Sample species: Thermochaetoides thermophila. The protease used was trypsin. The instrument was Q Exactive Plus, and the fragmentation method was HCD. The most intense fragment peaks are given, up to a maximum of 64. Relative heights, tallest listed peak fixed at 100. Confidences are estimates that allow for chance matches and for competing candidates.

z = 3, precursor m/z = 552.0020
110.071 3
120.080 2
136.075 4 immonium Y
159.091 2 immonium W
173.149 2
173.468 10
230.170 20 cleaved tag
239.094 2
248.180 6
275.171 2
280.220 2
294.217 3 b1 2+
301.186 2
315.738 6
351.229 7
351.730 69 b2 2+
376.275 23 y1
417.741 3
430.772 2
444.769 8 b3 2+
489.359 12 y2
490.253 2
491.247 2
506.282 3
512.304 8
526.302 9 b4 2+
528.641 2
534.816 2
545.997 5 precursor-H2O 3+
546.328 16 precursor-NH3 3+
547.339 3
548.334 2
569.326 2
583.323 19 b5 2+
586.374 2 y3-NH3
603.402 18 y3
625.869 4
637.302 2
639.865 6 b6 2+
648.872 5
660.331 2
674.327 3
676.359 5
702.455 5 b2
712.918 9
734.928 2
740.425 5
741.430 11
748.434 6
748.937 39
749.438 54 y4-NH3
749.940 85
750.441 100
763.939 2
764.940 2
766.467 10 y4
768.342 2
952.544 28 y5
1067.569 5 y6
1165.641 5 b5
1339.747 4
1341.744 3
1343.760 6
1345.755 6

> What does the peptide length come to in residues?
Residues: 7.

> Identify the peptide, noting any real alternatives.
[+229.1629]-K[+229.1629]DWYNIK[+229.1629]
ID confidence: 0.99

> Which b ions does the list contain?
b1, b2, b3, b4, b5 and b6.

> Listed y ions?
y1, y2, y3, y4, y5 and y6.

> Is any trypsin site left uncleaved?
1 skipped, after K1.